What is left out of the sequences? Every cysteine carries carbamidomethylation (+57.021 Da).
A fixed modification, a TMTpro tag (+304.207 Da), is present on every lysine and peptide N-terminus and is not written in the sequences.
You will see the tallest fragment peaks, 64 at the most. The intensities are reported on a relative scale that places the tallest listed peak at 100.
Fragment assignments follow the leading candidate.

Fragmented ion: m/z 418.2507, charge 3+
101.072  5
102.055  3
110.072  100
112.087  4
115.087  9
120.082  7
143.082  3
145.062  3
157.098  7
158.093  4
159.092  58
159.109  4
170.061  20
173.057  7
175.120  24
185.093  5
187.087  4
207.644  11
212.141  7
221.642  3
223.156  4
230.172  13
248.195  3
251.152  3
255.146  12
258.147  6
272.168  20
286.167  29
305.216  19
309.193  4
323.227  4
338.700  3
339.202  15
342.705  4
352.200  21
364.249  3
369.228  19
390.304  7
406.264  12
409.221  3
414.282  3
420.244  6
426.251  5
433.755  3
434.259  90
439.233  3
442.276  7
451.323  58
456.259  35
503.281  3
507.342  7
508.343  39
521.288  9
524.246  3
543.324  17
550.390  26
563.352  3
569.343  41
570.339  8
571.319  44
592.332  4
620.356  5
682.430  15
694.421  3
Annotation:
y1: 175.12
y3: 369.23
y4: 456.26
y5: 569.34
y6: 682.43
b1: 434.26
b2: 571.32
b2^2: 286.17
b3^2: 342.71
y1-NH3: 158.09
y2-NH3: 255.15
y3-NH3: 352.20
y4-NH3: 439.23
b5-H2O^2: 433.76
a1: 406.26
a2: 543.32
int. SP-CO: 157.10
int. SP: 185.09
int. HL-CO: 223.16
int. HL: 251.15
E immonium: 102.06
H immonium: 110.07
R-NH3 immonium: 112.09
intact tag: 305.22
What it could be:
1. EHLLSPPR, probability 99%
Chemical formula: C50[13C]7H94N14[15N]2O15; Monoisotopic mass: 1251.7260 Da; Precursor mass error: +3.4 ppm; Bond coverage: 6 of 7; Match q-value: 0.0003; Protein match: Protein shisa-7 (Shisa7, Q8C3Q5); Residues: 447-454; Neutral mass: 1251.730 Da

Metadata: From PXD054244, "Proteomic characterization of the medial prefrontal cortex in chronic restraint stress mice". Species: Mus musculus. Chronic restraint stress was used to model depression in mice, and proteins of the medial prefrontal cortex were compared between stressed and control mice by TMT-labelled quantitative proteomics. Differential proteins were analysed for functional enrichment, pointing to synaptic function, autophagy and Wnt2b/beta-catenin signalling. Cleaved with trypsin. Instrument used: Orbitrap Fusion Lumos.